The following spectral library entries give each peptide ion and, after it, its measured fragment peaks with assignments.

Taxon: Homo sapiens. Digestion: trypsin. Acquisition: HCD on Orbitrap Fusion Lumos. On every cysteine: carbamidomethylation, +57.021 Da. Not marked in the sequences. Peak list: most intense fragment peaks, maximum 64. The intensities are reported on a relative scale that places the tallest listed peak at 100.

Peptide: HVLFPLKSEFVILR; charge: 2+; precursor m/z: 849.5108
```
Mz 110.072 Int 33 [immonium H]
Mz 120.081 Int 13 [immonium F]
Mz 129.103 Int 9
Mz 130.086 Int 2
Mz 133.521 Int 3
Mz 136.076 Int 8
Mz 143.118 Int 2
Mz 147.113 Int 3
Mz 159.092 Int 3
Mz 162.426 Int 2
Mz 164.119 Int 6
Mz 175.119 Int 10 [y1]
Mz 178.301 Int 6
Mz 183.150 Int 4 [internal PL-CO]
Mz 185.164 Int 2 [internal VL-CO]
Mz 197.129 Int 3
Mz 209.140 Int 58 [a2]
Mz 211.144 Int 4 [internal PL]
Mz 213.160 Int 3 [internal VL]
Mz 215.139 Int 5
Mz 227.103 Int 2
Mz 233.166 Int 2
Mz 237.135 Int 53 [b2]
Mz 243.134 Int 2
Mz 261.133 Int 3
Mz 285.136 Int 2
Mz 288.204 Int 4 [y2]
Mz 332.208 Int 38 [b3-H2O]
Mz 339.238 Int 3 [internal PLK]
Mz 350.219 Int 26 [b3]
Mz 469.293 Int 10 [a4]
Mz 497.289 Int 18 [b4]
Mz 585.844 Int 3
Mz 601.371 Int 11 [y10++]
Mz 647.431 Int 5 [y5]
Mz 654.367 Int 3
Mz 674.903 Int 6 [y11++]
Mz 702.383 Int 2 [internal PLKSEF]
Mz 731.454 Int 4 [y12++]
Mz 746.385 Int 2
Mz 780.980 Int 6 [y13++]
Mz 801.449 Int 4
Mz 821.410 Int 3
Mz 825.905 Int 2
Mz 831.417 Int 3
Mz 863.501 Int 14 [y7]
Mz 914.521 Int 3
Mz 934.465 Int 2
Mz 935.456 Int 2
Mz 987.484 Int 3
Mz 991.615 Int 8
Mz 993.492 Int 3
Mz 1027.623 Int 2
Mz 1104.680 Int 5 [y9]
Mz 1116.537 Int 2
Mz 1117.557 Int 3
Mz 1127.552 Int 2
Mz 1182.558 Int 2
Mz 1184.706 Int 3 [y10-NH3]
Mz 1201.733 Int 100 [y10]
Mz 1246.565 Int 2
Mz 1348.802 Int 40 [y11]
Mz 1461.886 Int 66 [y12]
Mz 1560.963 Int 6 [y13]
```
ID confidence: 99%